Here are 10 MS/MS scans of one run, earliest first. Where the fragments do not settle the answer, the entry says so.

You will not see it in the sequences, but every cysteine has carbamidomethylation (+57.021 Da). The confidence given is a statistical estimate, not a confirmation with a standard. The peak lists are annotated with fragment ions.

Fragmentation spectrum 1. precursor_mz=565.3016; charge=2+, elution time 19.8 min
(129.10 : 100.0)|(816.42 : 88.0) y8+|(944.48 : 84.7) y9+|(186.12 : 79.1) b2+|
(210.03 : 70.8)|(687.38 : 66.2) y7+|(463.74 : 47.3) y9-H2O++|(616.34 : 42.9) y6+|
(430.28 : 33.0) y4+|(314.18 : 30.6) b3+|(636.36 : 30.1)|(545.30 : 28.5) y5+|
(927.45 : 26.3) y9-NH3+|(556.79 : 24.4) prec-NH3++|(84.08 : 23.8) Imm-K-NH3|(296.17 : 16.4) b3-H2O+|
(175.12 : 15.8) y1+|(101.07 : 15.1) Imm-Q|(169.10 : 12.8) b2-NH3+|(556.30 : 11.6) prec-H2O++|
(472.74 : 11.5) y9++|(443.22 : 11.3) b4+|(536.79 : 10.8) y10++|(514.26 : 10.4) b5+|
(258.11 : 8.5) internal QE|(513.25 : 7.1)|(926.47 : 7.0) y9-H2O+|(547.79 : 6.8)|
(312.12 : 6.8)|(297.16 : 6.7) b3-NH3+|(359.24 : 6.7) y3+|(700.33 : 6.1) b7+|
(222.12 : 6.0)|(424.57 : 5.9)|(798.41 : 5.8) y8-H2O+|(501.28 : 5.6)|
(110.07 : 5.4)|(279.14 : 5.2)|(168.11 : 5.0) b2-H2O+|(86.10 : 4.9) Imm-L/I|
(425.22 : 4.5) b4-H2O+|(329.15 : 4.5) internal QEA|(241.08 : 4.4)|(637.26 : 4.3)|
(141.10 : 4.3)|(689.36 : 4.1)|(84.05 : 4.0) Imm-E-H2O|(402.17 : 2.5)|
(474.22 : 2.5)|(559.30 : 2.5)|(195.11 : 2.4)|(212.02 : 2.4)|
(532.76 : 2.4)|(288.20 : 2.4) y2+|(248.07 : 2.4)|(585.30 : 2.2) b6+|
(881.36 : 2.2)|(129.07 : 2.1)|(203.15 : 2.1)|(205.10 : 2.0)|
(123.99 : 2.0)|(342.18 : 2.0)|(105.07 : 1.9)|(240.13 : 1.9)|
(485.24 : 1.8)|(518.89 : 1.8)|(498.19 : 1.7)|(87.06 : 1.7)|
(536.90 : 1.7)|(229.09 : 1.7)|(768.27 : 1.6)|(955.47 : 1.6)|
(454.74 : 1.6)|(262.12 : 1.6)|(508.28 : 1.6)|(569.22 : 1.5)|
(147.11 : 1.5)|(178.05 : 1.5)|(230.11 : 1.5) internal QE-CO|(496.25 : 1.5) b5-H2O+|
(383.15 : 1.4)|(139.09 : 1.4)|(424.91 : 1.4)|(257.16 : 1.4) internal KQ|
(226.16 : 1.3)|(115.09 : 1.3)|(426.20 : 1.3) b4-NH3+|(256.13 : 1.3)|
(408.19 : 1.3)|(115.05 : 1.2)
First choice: GKQEAADAALR (99%)
Precursor error: -0.1 ppm | Share of listed intensity explained: 70% | Peptide ends: one end was not made by the enzyme | Residues the ladder does not order: none

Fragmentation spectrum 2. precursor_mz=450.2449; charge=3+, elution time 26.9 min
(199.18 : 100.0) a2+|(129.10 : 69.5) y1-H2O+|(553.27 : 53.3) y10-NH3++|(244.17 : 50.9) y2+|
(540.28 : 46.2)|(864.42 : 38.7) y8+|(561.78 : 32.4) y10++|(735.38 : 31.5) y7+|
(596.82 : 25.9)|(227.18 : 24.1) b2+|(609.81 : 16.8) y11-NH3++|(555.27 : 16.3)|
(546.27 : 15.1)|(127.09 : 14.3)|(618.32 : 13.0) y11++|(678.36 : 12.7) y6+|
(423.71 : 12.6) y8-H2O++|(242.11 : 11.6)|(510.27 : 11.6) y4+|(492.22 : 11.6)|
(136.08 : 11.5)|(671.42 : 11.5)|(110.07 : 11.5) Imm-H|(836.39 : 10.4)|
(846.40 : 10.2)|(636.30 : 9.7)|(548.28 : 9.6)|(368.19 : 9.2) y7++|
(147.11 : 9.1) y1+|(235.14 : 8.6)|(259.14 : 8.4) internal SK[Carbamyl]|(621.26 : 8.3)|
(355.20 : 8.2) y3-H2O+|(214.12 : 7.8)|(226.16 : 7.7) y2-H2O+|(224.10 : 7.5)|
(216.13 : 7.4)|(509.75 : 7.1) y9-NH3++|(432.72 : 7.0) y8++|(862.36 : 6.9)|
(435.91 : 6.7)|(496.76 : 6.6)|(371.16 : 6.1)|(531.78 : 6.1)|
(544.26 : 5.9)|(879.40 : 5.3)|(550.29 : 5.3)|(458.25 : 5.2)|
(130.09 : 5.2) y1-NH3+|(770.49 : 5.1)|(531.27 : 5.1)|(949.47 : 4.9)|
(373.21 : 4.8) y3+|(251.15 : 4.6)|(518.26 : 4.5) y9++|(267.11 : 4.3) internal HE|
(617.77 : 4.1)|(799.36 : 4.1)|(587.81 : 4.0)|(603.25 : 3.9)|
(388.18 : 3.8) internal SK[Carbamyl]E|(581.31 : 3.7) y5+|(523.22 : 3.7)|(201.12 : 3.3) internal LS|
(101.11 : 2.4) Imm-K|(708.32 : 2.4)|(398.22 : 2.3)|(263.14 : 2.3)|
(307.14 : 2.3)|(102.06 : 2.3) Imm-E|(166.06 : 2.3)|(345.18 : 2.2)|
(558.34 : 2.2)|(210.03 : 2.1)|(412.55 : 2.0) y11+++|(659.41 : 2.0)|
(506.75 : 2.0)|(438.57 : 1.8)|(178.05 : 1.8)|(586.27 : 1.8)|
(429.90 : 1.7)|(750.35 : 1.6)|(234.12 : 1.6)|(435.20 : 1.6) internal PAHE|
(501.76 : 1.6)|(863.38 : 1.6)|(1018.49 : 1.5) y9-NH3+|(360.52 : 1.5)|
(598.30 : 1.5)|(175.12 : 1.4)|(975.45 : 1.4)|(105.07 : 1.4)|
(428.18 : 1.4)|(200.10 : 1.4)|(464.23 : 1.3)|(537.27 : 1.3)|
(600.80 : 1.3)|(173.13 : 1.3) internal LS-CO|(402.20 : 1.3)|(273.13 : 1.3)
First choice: LLSK[Carbamyl]EGPAHEPK (85%)
Precursor error: -1.3 ppm | Share of listed intensity explained: 60% | Residues the ladder does not order: none

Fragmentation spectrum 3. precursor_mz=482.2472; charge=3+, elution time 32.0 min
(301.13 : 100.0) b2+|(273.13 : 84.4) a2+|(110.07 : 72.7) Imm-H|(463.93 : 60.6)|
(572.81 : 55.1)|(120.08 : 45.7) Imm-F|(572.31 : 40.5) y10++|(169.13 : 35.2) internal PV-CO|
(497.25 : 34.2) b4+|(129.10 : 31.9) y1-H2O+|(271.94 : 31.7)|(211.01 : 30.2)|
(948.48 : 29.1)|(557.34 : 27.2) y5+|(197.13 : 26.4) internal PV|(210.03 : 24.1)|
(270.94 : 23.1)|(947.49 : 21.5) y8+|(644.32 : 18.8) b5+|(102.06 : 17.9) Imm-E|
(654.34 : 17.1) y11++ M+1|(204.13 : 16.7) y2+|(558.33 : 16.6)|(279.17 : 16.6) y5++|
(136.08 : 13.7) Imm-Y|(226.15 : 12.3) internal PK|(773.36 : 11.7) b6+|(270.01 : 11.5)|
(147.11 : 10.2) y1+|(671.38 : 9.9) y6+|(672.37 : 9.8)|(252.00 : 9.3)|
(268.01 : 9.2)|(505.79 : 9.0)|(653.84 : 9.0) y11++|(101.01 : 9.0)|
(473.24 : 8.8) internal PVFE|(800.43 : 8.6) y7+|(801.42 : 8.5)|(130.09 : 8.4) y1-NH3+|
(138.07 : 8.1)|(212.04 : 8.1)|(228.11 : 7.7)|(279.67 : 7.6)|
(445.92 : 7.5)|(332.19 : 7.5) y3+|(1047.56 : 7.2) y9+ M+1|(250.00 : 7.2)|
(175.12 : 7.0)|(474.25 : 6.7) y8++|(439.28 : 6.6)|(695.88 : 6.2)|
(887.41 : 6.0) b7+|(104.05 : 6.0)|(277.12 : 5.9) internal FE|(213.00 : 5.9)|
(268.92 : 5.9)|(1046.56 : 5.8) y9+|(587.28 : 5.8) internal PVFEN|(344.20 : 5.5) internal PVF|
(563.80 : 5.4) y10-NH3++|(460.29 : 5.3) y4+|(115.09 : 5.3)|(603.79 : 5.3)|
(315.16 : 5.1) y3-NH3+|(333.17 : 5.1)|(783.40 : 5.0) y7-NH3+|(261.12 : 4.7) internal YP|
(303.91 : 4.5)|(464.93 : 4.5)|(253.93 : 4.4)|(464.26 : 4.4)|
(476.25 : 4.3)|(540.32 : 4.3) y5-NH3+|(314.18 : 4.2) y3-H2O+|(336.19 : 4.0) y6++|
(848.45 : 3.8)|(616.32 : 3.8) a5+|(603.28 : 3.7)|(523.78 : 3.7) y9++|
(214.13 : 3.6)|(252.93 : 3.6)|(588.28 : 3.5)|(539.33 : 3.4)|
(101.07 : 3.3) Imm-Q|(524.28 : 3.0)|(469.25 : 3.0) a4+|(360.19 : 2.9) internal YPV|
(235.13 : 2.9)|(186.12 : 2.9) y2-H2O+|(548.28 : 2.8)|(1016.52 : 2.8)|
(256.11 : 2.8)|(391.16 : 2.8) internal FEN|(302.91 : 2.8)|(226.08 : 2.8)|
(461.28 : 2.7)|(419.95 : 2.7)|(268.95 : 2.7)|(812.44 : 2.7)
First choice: HYPVFENPKQGK as its M+1 isotope (70%); else HYPVFEN[Deamidated]PKQGK (20%)

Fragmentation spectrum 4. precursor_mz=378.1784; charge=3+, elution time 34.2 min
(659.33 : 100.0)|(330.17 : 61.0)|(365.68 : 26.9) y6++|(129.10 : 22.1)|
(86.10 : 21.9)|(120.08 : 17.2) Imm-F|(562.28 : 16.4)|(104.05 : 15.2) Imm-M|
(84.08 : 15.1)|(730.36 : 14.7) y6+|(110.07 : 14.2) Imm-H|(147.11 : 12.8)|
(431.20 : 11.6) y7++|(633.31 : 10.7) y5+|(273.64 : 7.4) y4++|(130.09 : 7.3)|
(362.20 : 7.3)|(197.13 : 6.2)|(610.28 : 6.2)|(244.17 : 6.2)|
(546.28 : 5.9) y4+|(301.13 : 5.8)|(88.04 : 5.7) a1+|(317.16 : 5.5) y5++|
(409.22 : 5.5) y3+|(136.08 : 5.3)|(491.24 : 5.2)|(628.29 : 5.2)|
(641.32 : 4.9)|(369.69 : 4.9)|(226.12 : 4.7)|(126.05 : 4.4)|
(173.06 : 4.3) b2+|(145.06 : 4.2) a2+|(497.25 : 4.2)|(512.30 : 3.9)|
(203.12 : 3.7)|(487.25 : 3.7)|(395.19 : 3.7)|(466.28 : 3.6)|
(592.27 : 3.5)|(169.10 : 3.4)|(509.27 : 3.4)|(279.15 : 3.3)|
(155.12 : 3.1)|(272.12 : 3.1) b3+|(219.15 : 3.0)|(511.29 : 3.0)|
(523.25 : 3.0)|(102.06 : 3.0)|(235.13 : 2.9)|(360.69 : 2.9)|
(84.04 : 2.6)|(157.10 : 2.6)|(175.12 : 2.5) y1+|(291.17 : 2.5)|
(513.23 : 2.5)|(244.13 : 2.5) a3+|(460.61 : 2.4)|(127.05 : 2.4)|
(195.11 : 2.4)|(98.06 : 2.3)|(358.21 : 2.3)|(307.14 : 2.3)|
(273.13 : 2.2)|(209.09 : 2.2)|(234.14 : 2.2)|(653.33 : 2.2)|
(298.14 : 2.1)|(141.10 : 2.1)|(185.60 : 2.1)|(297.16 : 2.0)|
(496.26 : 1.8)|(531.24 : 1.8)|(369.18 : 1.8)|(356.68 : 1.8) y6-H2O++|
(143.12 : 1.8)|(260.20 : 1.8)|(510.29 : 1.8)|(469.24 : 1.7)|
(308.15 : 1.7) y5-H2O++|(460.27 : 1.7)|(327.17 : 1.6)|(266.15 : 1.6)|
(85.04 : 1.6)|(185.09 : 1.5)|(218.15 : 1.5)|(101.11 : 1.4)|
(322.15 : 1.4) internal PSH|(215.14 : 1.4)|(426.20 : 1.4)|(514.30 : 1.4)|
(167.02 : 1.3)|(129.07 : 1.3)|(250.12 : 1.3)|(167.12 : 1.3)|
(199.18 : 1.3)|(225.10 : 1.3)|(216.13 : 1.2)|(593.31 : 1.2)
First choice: N[Deamidated]GVMPSHFSR (98%)
Precursor error: +0.2 ppm | Share of listed intensity explained: 26% | Residues the ladder does not order: N1-G2, F8-S9

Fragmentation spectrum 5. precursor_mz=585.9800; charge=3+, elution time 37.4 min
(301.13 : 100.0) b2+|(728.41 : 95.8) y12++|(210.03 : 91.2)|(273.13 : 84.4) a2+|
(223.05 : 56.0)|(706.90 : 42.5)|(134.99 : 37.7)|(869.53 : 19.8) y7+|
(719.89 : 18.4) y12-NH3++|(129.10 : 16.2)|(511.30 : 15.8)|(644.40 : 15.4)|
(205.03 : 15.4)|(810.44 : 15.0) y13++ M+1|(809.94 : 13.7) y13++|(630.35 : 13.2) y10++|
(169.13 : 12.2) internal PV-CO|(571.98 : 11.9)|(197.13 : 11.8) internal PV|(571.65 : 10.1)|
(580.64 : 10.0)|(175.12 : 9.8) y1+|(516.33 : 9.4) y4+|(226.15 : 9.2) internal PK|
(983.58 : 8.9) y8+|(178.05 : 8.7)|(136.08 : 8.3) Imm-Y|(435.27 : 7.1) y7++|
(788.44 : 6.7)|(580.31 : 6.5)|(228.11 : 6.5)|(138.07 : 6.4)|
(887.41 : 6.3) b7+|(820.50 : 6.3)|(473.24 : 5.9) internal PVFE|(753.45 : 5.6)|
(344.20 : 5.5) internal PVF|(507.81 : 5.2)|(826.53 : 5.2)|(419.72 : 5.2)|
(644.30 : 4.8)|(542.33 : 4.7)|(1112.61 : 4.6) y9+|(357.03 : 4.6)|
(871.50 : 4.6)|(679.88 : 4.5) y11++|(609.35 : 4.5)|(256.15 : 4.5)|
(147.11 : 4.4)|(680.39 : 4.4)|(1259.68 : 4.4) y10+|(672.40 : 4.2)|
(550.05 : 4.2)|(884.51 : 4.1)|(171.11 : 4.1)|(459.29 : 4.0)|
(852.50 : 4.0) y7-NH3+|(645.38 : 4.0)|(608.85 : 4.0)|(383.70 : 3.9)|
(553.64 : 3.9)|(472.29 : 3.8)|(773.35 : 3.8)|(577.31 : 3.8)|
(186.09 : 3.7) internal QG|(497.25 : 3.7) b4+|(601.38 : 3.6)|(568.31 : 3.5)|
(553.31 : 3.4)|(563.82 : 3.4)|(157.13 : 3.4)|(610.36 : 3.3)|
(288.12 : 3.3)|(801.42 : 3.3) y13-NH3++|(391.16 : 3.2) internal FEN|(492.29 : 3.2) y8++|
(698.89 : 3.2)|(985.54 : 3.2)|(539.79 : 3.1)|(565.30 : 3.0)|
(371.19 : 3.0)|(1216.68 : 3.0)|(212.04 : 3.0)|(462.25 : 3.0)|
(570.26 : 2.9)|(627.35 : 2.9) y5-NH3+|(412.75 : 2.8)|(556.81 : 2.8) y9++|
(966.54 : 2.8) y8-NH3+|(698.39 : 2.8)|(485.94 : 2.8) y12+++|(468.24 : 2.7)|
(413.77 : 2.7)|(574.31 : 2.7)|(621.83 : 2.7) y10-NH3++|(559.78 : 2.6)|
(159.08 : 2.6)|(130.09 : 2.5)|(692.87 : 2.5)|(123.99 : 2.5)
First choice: HYPVFENPKQGK[Carbamyl]LR (65%); else HYPVFENPK[Carbamyl]QGKLR (10%)
The site of the modification is ambiguous.

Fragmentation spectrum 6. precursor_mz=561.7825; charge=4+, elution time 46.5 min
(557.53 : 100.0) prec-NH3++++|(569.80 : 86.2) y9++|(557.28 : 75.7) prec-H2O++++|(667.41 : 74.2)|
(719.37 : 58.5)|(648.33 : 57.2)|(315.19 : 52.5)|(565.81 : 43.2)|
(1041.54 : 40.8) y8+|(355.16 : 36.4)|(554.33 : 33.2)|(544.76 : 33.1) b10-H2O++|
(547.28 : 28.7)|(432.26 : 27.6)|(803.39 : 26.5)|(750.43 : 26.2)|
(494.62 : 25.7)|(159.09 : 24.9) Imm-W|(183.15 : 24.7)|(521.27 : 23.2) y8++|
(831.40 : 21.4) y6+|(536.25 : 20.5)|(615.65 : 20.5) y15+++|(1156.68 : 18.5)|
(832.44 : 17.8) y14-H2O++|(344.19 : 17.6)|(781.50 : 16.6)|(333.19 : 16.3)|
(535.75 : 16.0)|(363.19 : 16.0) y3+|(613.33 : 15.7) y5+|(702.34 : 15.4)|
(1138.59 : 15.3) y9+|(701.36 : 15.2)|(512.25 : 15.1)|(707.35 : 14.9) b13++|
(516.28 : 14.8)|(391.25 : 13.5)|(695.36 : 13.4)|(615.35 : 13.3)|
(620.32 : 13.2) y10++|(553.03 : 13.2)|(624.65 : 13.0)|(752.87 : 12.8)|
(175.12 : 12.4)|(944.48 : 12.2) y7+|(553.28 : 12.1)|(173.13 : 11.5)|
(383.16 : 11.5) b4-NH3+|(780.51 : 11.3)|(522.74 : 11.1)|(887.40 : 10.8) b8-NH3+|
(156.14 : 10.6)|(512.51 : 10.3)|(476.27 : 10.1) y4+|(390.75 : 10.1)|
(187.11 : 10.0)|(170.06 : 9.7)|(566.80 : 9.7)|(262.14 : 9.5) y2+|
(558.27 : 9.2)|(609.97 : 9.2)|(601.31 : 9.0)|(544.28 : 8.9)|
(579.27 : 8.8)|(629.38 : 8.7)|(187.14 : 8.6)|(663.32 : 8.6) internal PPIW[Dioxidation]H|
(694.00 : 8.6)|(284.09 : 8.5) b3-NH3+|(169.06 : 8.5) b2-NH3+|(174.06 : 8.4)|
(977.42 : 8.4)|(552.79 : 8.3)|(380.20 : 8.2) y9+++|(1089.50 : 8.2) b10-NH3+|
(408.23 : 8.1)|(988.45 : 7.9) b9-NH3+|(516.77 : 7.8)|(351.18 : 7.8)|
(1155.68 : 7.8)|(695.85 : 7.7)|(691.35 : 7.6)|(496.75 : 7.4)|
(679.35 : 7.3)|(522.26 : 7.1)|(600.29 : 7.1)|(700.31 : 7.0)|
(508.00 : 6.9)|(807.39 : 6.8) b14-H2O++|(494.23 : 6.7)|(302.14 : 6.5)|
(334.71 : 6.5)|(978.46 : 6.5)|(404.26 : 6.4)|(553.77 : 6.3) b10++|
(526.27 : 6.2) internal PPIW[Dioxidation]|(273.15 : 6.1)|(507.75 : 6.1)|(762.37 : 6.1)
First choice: QGDVYRQGTTPPIW[Dioxidation]HLTDK (90%)
Precursor error: +1.7 ppm | Share of listed intensity explained: 37% | Residues the ladder does not order: Q1-V4, Y5-T9, D18-K19

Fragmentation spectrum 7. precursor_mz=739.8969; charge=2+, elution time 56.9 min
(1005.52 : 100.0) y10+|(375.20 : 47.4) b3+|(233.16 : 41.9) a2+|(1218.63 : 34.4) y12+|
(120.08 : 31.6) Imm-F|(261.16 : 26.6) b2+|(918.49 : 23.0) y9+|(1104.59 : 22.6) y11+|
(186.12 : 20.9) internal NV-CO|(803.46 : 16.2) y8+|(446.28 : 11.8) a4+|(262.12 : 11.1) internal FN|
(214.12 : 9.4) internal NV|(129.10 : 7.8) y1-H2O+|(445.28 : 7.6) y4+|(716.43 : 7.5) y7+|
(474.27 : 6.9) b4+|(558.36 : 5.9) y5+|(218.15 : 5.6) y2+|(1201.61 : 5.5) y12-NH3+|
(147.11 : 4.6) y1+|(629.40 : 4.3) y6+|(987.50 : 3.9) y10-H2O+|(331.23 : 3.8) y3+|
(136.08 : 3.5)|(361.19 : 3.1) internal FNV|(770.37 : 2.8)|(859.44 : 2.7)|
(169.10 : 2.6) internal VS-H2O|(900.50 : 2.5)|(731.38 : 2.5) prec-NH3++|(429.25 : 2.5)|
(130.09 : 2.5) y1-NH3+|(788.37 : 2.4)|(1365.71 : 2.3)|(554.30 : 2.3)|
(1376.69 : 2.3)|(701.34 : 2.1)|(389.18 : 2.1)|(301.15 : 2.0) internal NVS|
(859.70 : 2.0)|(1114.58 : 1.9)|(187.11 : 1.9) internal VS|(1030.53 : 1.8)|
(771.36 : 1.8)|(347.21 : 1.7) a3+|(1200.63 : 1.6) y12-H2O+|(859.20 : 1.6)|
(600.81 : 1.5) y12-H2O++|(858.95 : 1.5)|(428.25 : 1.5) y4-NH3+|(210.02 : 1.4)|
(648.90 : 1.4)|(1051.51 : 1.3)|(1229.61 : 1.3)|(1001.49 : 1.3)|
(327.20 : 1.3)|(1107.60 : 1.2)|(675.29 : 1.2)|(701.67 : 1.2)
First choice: LFNVSDSSALNLAK (99%)
Precursor error: +1.1 ppm | Share of listed intensity explained: 91% | Peptide ends: one end was not made by the enzyme | Residues the ladder does not order: L1-F2

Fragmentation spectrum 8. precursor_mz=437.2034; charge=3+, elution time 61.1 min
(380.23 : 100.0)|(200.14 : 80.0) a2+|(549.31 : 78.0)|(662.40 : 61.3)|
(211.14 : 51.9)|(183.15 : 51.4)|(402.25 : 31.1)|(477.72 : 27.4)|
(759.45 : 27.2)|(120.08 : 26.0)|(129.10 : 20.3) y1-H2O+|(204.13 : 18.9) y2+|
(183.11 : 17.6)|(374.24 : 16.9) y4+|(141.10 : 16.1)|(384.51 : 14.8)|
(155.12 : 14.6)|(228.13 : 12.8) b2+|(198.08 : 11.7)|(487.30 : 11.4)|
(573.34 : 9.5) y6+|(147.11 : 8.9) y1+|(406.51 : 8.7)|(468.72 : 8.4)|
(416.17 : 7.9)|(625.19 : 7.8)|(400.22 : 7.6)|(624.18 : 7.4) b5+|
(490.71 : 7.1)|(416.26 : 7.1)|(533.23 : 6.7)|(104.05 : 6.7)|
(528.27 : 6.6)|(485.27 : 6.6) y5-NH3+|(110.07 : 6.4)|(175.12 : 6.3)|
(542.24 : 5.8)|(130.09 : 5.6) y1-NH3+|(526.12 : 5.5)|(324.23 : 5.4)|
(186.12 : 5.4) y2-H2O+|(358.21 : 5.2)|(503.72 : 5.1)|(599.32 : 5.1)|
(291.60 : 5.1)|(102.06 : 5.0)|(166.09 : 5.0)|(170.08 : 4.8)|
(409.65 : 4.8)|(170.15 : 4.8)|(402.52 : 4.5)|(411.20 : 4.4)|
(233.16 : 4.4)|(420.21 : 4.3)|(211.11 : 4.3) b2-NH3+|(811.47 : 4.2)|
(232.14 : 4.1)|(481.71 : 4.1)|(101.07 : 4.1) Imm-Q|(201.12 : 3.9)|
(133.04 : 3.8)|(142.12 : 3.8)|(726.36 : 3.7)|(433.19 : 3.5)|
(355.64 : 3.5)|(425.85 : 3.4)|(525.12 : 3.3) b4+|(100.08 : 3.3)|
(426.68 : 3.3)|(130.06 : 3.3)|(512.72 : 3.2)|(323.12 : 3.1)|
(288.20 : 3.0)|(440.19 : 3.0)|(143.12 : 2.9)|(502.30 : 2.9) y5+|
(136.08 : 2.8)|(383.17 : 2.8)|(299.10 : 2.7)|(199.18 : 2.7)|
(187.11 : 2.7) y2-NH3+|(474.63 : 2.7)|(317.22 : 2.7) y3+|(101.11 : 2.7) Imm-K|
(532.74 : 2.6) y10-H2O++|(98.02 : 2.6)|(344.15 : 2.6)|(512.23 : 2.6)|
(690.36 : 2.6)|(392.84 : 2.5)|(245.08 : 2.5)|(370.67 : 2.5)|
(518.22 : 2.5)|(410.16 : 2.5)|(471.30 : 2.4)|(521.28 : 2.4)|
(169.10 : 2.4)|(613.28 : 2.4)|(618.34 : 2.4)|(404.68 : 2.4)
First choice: NIEDVIAQGIGK + an iron(III) ion in place of three protons (+52.911 Da) (site open) (75%)

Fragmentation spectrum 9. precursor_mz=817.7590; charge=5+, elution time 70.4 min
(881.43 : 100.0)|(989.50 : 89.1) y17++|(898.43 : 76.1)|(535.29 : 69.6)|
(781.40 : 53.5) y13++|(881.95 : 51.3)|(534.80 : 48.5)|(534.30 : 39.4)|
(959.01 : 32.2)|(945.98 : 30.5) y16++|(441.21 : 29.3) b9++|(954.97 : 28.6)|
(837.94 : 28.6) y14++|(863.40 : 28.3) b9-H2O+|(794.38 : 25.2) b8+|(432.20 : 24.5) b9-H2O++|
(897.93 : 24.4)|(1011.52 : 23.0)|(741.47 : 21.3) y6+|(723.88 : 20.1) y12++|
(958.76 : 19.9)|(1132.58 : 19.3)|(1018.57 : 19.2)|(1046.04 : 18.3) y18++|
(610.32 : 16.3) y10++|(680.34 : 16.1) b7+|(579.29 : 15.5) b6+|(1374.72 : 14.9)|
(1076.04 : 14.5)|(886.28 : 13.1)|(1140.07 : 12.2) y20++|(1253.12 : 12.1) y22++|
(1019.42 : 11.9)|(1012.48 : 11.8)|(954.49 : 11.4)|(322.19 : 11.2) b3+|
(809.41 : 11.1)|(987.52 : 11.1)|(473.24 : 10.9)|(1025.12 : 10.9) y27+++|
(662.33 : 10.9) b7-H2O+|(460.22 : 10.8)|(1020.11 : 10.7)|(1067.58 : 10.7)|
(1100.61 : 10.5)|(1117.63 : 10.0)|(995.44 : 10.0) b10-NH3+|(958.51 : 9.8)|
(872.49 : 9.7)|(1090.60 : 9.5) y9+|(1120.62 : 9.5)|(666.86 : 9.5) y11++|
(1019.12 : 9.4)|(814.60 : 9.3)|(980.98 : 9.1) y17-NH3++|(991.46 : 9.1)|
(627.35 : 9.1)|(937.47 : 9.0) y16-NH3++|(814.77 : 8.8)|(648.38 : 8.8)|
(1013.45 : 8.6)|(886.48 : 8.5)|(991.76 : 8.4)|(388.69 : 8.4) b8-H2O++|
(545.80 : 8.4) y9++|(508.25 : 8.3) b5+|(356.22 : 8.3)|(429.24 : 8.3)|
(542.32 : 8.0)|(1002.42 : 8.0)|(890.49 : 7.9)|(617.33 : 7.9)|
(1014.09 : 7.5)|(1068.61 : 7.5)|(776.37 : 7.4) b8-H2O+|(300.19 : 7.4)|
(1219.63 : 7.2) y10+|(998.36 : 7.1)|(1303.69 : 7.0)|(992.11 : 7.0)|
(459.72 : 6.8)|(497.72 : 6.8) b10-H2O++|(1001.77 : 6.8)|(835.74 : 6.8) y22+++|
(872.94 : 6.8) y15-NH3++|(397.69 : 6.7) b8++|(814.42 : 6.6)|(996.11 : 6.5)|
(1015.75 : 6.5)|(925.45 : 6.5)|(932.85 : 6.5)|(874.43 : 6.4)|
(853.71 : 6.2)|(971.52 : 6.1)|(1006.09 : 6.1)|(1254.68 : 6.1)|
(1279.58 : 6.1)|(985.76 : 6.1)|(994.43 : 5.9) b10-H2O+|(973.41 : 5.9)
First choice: ALHGEATNSMASDNQPEGMISESLDNLESMMPNKVRK with an iron(III) ion in place of three protons (+52.911 Da); the site is not settled (90%)

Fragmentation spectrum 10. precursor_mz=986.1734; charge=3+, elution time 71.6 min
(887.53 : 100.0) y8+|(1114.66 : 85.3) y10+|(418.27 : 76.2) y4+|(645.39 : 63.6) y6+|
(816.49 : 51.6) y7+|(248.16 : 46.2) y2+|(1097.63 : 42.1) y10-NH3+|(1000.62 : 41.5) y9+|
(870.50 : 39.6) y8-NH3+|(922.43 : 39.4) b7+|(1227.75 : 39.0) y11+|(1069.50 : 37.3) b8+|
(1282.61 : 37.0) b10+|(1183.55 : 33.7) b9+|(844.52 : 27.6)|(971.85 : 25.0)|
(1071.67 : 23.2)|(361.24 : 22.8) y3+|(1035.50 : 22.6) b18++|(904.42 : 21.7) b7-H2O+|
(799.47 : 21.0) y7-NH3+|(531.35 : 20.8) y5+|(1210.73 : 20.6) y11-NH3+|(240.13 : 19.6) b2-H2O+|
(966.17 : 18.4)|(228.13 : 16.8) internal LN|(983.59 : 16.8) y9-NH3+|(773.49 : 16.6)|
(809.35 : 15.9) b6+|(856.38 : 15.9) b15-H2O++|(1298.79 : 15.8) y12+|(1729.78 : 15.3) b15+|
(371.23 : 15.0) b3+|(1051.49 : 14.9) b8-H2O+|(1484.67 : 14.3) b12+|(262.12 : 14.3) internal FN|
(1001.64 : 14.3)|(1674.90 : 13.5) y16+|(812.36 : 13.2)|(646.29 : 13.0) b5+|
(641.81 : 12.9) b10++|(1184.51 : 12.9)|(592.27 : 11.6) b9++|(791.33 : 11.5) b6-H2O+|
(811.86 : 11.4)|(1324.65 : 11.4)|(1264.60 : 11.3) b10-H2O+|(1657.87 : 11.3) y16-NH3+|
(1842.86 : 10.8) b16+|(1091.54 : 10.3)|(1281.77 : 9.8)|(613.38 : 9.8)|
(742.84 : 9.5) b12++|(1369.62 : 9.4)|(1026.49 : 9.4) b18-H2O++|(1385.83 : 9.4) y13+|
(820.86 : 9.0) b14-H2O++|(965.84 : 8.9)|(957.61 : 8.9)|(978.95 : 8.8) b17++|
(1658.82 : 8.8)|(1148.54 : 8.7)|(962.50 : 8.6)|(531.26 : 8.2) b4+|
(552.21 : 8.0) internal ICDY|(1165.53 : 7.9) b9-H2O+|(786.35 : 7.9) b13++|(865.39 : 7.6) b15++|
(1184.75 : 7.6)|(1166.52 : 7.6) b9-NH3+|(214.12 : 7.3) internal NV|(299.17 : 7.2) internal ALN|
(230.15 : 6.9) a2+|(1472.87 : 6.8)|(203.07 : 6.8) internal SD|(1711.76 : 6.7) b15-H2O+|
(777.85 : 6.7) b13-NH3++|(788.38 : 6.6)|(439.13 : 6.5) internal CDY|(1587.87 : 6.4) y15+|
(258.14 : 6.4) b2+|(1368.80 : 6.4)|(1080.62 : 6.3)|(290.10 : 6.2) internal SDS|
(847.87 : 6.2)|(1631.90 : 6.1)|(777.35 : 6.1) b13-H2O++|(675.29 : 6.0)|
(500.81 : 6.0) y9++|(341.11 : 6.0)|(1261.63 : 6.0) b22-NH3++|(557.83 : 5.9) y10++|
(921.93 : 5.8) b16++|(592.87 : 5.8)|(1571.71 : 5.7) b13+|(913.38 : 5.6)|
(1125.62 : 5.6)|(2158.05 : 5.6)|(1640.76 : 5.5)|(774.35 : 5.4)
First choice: EKICDYLFNVSDSSALNLAK[Carbamyl]NIGLTK (90%)
Precursor error: -0.9 ppm | Share of listed intensity explained: 79% | Residues the ladder does not order: E1-K2, T25-K26

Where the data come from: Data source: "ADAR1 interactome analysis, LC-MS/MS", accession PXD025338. Sample species: Homo sapiens. Recorded for this sample: strain: HEK-293T; material: cells. Digestion enzyme: trypsin. The spectra come from Q Exactive, and fragmentation was by HCD.